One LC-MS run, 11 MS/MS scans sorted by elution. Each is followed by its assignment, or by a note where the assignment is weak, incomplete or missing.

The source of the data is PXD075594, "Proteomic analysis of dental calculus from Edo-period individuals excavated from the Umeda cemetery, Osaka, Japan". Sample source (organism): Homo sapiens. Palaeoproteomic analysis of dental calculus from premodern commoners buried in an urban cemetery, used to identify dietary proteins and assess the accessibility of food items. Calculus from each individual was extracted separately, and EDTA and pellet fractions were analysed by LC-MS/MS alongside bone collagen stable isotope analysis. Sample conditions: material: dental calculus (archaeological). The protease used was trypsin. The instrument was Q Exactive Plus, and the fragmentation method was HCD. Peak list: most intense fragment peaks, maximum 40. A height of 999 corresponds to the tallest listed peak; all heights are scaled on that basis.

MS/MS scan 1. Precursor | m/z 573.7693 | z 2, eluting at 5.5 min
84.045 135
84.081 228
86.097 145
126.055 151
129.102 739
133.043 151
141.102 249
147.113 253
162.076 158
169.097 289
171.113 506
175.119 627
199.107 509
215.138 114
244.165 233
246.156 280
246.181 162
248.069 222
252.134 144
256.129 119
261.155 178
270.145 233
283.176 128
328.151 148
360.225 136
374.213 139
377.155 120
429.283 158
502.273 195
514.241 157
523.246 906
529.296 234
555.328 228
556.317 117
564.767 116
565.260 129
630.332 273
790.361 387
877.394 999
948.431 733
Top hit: TPASC[+57.0215]QQQAR 0.99
Elemental formula: C44H75N17O17S; From protein: Peptidoglycan recognition protein 1 (PGLYRP1, O75594); Measured neutral mass: 1145.524 Da
Fragment annotation:
m/z 84.05: immonium Q-17
m/z 133.04: immonium C(cam)
m/z 141.10: int PA-28
m/z 169.10: int PA
m/z 171.11: a2
m/z 175.12: y1
m/z 199.11: b2
m/z 246.16: y2
m/z 248.07: int SC[+57.0215]
m/z 252.13: b3-18
m/z 256.13: int PAS
m/z 270.15: b3
m/z 374.21: y3
m/z 502.27: y4
m/z 514.24: y9-18(2+)
m/z 523.25: y9(2+)
m/z 564.77: precursor-18(2+)
m/z 565.26: precursor-17(2+)
m/z 630.33: y5
m/z 790.36: y6
m/z 877.39: y7
m/z 948.43: y8

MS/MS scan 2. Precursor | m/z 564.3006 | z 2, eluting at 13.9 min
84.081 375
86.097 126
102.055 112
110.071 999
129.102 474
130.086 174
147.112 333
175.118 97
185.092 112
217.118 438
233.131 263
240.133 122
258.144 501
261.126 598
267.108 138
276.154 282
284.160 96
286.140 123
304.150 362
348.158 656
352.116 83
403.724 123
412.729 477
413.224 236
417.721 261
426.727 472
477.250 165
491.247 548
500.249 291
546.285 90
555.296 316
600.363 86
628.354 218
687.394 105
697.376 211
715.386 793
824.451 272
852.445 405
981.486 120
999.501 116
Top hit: RLTWASHEK 0.99
Elemental formula: C50H78N16O14; From protein: Protein S100-A9 (S100A9, P06702); Measured neutral mass: 1126.587 Da
Fragment annotation:
m/z 84.08: immonium K-17
m/z 86.10: immonium L/I
m/z 102.06: immonium E
m/z 110.07: immonium H
m/z 129.10: y1-18
m/z 130.09: y1-17
m/z 147.11: y1
m/z 258.14: y2-18
m/z 267.11: int HE
m/z 276.15: y2
m/z 417.72: b7-18(2+)
m/z 426.73: b7(2+)
m/z 491.25: b8(2+)
m/z 500.25: y4
m/z 555.30: precursor-18(2+)
m/z 600.36: a5
m/z 628.35: b5
m/z 687.39: a6
m/z 697.38: b6-18
m/z 715.39: b6
m/z 824.45: a7
m/z 852.45: b7
m/z 981.49: b8

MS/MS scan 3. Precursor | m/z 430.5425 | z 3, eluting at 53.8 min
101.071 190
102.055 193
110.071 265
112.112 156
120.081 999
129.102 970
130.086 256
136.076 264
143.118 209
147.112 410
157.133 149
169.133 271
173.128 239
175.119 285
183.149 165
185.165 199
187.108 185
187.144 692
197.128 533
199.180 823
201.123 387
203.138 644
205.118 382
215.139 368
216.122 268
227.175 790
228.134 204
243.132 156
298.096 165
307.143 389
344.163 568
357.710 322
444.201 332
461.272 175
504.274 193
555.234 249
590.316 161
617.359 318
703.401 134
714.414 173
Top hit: [+26.0157]-LGM[+15.9949]FNIQHC[+57.0215]K 0.90
From protein: Alpha-1-antitrypsin (SERPINA1, P01009); Measured neutral mass: 1288.606 Da
Fragment annotation:
m/z 101.07: immonium Q
m/z 110.07: immonium H
m/z 112.11: a1
m/z 120.08: immonium F
m/z 129.10: y1-18
m/z 130.09: y1-17
m/z 147.11: y1
m/z 169.13: a2
m/z 197.13: b2
m/z 307.14: y2
m/z 344.16: b3
m/z 444.20: y3
m/z 555.23: y4-17

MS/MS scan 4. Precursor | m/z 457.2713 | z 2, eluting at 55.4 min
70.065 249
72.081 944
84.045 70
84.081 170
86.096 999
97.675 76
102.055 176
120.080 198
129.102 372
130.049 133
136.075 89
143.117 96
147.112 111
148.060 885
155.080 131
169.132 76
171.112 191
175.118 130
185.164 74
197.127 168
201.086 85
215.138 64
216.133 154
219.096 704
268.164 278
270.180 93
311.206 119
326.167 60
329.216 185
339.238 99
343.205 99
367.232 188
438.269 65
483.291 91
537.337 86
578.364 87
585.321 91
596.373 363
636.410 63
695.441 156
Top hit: SKLPGIVAE 0.99
Elemental formula: C41H72N10O13; From protein: Antithrombin-III (SERPINC1, P01008); Measured neutral mass: 912.528 Da
Fragment annotation:
m/z 70.07: immonium P
m/z 72.08: immonium V
m/z 84.05: immonium E-18
m/z 84.08: immonium K-17
m/z 86.10: immonium L/I
m/z 102.06: immonium E
m/z 130.05: y1-18
m/z 143.12: int GI-28
m/z 148.06: y1
m/z 155.08: int PG
m/z 171.11: int GI
m/z 201.09: y2-18
m/z 216.13: b2
m/z 219.10: y2
m/z 268.16: int LPG
m/z 270.18: int GIV
m/z 311.21: b3-18
m/z 329.22: b3
m/z 339.24: int KLP
m/z 367.23: int PGIV
m/z 438.27: int PGIVA
m/z 483.29: b5
m/z 578.36: b6-18
m/z 585.32: y6
m/z 596.37: b6
m/z 695.44: b7

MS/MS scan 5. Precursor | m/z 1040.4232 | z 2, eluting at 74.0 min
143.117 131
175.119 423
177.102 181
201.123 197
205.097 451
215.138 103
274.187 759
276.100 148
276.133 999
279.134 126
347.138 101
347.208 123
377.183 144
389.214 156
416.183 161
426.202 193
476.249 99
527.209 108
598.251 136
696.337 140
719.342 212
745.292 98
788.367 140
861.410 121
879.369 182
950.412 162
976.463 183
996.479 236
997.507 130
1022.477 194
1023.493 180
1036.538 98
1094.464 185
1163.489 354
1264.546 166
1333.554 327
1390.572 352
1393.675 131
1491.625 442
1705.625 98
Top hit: no reliable match
Measured neutral mass: 2078.832 Da

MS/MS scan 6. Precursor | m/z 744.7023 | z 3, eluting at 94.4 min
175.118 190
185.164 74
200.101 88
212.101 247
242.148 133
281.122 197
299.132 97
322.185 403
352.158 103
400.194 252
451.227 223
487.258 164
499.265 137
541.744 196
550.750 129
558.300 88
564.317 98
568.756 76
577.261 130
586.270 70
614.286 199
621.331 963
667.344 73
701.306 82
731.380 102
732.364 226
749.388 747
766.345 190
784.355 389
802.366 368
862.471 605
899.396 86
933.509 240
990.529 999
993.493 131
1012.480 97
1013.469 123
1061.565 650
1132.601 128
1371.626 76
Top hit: GIWEHQ[+0.9840]FLVQN[+0.9840]TTEKPFR 0.45
Measured neutral mass: 2231.085 Da
Fragment annotation:
m/z 175.12: y1
m/z 322.19: y2
m/z 899.40: b7
m/z 993.49: y8
m/z 1012.48: b8

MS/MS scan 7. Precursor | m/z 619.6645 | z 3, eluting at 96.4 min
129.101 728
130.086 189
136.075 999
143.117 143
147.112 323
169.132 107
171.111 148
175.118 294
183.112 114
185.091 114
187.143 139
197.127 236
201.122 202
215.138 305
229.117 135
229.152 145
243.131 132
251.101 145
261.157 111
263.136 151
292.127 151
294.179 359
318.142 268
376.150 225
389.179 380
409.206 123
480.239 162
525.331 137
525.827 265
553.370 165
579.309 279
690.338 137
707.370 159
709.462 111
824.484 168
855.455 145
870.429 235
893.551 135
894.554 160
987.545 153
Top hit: LGIKPSIN[+0.9840]YYQVADFK 0.98
Elemental formula: C88H133N19O25; From protein: Ribonuclease T2 (RNASET2, O00584); Measured neutral mass: 1855.972 Da
Fragment annotation:
m/z 129.10: y1-18
m/z 130.09: y1-17
m/z 136.08: immonium Y
m/z 143.12: a2
m/z 147.11: y1
m/z 171.11: b2
m/z 183.11: int SI-18
m/z 185.09: int PS
m/z 201.12: int SI
m/z 229.12: int IN[+0.9840]
m/z 292.13: int YQ
m/z 294.18: y2
m/z 409.21: y3
m/z 480.24: y4
m/z 579.31: y5
m/z 690.34: y6-17
m/z 707.37: y6
m/z 709.46: b7
m/z 824.48: b8
m/z 870.43: y7
m/z 987.55: b9

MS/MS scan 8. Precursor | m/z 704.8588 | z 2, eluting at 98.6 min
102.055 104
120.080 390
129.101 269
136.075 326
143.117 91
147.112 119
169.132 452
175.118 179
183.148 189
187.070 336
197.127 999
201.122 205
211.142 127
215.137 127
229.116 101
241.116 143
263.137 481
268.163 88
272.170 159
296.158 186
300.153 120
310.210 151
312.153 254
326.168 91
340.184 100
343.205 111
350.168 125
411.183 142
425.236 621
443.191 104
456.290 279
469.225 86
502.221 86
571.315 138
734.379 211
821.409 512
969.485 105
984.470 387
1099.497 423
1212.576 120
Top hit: [+26.0157]-LGLDYSYDLAPR 0.90
From protein: Phospholipase B-like 1 (PLBD1, Q6P4A8); Measured neutral mass: 1407.703 Da
Fragment annotation:
m/z 136.08: immonium Y
m/z 169.13: a2
m/z 175.12: y1
m/z 197.13: b2
m/z 201.12: int LD-28
m/z 229.12: int LD
m/z 272.17: y2
m/z 300.15: int DLA
m/z 310.21: b3
m/z 343.21: y3
m/z 425.24: b4
m/z 456.29: y4
m/z 571.32: y5
m/z 734.38: y6
m/z 821.41: y7
m/z 984.47: y8
m/z 1099.50: y9
m/z 1212.58: y10

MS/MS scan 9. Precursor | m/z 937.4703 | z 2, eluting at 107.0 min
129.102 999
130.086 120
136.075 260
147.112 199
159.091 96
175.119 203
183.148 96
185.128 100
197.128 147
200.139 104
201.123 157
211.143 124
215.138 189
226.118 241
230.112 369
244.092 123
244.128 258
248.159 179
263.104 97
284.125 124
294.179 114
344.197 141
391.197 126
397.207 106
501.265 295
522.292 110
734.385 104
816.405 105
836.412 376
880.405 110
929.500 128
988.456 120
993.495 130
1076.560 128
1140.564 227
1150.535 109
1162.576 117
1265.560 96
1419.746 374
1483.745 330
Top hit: FN[+0.9840]KPFVFLM[+15.9949]IEQN[+0.9840]TK 0.55 / FN[+0.9840]KPFVFLM[+15.9949]IEQ[+0.9840]NTK 0.40
Localization is not certain.
From protein: Alpha-1-antitrypsin (SERPINA1, P01009); Measured neutral mass: 1872.926 Da
Fragment annotation (first sequence):
m/z 129.10: y1-18
m/z 130.09: y1-17
m/z 147.11: y1
m/z 248.16: y2
m/z 263.10: b2
m/z 344.20: int PFV
m/z 391.20: b3
m/z 734.39: b6
m/z 816.41: y7-64
m/z 880.41: y7
m/z 993.50: y8
m/z 1076.56: y9-64
m/z 1140.56: y9
m/z 1419.75: y12-64
m/z 1483.75: y12

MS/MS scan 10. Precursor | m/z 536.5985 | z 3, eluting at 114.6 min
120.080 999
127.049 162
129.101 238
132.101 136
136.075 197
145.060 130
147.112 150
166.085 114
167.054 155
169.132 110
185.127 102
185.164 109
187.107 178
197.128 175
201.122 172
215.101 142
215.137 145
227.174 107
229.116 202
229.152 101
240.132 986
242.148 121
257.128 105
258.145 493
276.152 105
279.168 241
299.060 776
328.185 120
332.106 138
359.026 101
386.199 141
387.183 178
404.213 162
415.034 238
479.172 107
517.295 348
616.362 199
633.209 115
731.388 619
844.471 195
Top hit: GDFTDDIIDVIQEK 0.99
Elemental formula: C70H110N16O27; From protein: Density-regulated protein (DENR, O43583); Measured neutral mass: 1606.774 Da
Fragment annotation:
m/z 120.08: immonium F
m/z 129.10: y1-18
m/z 145.06: a2
m/z 147.11: y1
m/z 187.11: int DV-28
m/z 201.12: int DI-28
m/z 215.10: int DV
m/z 227.17: int II
m/z 229.12: int DI
m/z 242.15: int IQ
m/z 258.15: y2-18
m/z 276.15: y2
m/z 328.19: int IDV
m/z 332.11: int TDD
m/z 386.20: y3-18
m/z 387.18: y3-17
m/z 404.21: y3
m/z 479.17: int DFTD
m/z 517.30: y4
m/z 616.36: y5
m/z 633.21: b6-18
m/z 731.39: y6
m/z 844.47: y7

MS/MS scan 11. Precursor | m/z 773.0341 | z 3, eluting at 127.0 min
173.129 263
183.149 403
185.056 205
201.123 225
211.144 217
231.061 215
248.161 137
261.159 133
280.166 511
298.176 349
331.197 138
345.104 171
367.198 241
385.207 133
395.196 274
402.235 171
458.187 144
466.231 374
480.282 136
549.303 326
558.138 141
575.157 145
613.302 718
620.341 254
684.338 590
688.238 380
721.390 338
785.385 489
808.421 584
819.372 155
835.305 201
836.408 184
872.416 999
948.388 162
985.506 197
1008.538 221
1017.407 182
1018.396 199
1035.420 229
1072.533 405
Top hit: N[+0.9840]DNDN[+0.9840]IFLSPLSISTAFAM[+15.9949]TK 0.75 / N[+0.9840]DN[+0.9840]DNIFLSPLSISTAFAM[+15.9949]TK 0.20 / NDN[+0.9840]DN[+0.9840]IFLSPLSISTAFAM[+15.9949]TK 0.05
Localization is not certain.
From protein: Antithrombin-III (SERPINC1, P01008); Measured neutral mass: 2316.080 Da
Fragment annotation (first sequence):
m/z 173.13: int LS-28
m/z 183.15: int PL-28
m/z 201.12: int LS
m/z 211.14: int PL
m/z 231.06: b2
m/z 248.16: y2
m/z 261.16: int IF
m/z 280.17: int LSP-18
m/z 298.18: int LSP
m/z 331.20: y3-64
m/z 345.10: b3
m/z 385.21: int SPLS
m/z 395.20: y3
m/z 402.24: y4-64
m/z 458.19: int NDN[+0.9840]I
m/z 466.23: y4
m/z 549.30: y5-64
m/z 558.14: b5-17
m/z 575.16: b5
m/z 613.30: y5
m/z 620.34: y6-64
m/z 684.34: y6
m/z 688.24: b6
m/z 721.39: y7-64
m/z 785.39: y7
m/z 808.42: y8-64
m/z 835.31: b7
m/z 872.42: y8
m/z 948.39: b8
m/z 985.51: y9
m/z 1008.54: y10-64
m/z 1017.41: b9-18
m/z 1018.40: b9-17
m/z 1035.42: b9
m/z 1072.53: y10